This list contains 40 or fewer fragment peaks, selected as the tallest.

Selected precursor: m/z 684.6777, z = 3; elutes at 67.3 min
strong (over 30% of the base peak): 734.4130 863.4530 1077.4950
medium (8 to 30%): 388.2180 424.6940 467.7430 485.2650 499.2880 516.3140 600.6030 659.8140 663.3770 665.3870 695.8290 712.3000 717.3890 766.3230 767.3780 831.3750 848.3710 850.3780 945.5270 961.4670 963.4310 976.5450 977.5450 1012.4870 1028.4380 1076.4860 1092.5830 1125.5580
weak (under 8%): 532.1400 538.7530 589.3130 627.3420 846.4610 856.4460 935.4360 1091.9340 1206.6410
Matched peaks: {"y5": 516.3140, "y6 +F": 663.3770, "y7 +A": 734.4130, "y8 +E": 863.4530, "y9 +L": 976.5450, "b4": 485.2650, "b7 +M(ox)DT": 848.3710, "b7 2+": 424.6940, "b8 +L": 961.4670, "b9 +D": 1076.4860, "b9 2+": 538.7530, "b11 2+ +LE": 659.8140, "y5-NH3": 499.2880, "y7-NH3": 717.3890, "b9-CH4SO": 1012.4870}
Peptide call: LKQDM(ox)DTLDLEAFQAGLK
ID confidence: very likely, 90%
Monoisotopic mass: 2051.0245 Da | Bond coverage: 8 of 17 | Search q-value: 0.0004 | Precursor neutral mass: 2051.011 Da

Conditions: The peptides come from proteins digested with trypsin. Instrument: timsTOF Pro.